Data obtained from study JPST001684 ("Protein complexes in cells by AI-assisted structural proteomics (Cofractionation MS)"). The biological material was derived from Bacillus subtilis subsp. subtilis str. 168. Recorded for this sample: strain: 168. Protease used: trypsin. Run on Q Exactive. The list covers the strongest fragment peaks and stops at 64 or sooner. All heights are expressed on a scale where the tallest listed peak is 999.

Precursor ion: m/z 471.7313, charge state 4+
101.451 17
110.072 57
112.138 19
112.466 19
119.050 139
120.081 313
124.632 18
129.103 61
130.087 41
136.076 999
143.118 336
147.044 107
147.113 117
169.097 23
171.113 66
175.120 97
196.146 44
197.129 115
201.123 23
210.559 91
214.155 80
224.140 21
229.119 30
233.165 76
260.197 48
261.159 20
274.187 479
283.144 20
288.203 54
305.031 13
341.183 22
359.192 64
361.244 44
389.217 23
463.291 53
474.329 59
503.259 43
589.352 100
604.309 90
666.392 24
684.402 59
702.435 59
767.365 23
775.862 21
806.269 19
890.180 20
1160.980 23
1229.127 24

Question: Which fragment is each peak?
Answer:
y1 +R: 175.120
y2 +V: 274.187
y3 +D: 389.217
y4 +N: 503.259
y5 +T: 604.309
y6 +Y: 767.365
y12^2+: 775.862
int. GI-CO: 143.118
int. GI: 171.113
int. ID-CO: 201.123
int. ID: 229.119
Imm-H: 110.072
Imm-F: 120.081
Imm-Y: 136.076

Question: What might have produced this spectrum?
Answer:
1. YGIDDIRHFYTNDVR (prob. 99%)

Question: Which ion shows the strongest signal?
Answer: m/z 136.076: Imm-Y, the immonium ion of tyrosine.

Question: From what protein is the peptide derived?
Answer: Phenylalanine--tRNA ligase alpha subunit (pheS, P17921), residues 322 to 336.

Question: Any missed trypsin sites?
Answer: Count: 1. Location: after R7.